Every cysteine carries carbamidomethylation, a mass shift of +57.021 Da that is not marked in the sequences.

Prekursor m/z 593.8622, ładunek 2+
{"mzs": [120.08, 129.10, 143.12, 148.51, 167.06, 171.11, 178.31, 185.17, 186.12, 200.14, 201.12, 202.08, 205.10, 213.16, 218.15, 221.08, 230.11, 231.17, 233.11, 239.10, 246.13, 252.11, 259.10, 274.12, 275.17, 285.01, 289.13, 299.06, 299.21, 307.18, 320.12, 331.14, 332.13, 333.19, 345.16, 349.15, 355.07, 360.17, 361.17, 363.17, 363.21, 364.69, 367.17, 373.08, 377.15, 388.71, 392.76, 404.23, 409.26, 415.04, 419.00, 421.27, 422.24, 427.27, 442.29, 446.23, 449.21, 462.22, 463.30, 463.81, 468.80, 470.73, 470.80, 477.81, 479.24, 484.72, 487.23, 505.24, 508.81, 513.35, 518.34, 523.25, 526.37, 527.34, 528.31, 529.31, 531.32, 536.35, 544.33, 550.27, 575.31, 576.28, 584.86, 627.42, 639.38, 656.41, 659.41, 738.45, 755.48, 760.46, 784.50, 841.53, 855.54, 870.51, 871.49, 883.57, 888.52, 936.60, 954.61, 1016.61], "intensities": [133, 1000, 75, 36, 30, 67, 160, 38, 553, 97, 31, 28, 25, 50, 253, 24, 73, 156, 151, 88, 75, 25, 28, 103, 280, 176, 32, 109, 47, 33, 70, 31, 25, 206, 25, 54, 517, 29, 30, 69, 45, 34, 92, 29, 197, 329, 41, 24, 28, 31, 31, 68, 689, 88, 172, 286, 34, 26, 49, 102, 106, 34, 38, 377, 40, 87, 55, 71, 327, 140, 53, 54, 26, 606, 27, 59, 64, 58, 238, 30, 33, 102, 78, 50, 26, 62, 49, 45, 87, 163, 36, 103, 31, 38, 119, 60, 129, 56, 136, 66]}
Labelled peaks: 233.11 (y2 +VD), 531.32 (y5 +GKI), 659.41 (y6 +K), 760.46 (y7 +T), 888.52 (y8 +Q), 1016.61 (y9 +K), 508.81 (y9++), 544.33 (y10++ +A), 171.11 (b2 +VA), 299.21 (b3 +K), 427.27 (b4 +Q), 528.31 (b5 +T), 656.41 (b6 +K), 841.53 (b8 +GK), 421.27 (b8++), 954.61 (b9 +I), 477.81 (b9++), 527.34 (b10++ +V), 870.51 (y8-H2O), 871.49 (y8-NH3), 409.26 (b4-H2O), 639.38 (b6-NH3), 936.60 (b9-H2O), 468.80 (b9-H2O++), 518.34 (b10-H2O++), 143.12 (a2), 584.86 (prec-H2O++)
Best hit: VAKQTKGKIVD
Estimated probability: 0.98
Runners-up: n/a
Modified residues: none
Calculated monoisotopic mass: 1185.7081 Da
Bond coverage: 9 of 10
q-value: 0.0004
Source protein: Plasma serine protease inhibitor (SERPINA5, P05154)
Position in protein: 176-186
Measured neutral mass: 1185.710 Da
Peptide ends: one end was not made by the enzyme

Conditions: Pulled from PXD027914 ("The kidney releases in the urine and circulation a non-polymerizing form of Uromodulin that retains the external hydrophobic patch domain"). The sample material stems from Homo sapiens. Experimental condition: method: Orbitrap Fusion Lumos, chymotrypsin digest, EThcD. For digestion, chymotrypsin was used. Fragmentation used: HCD.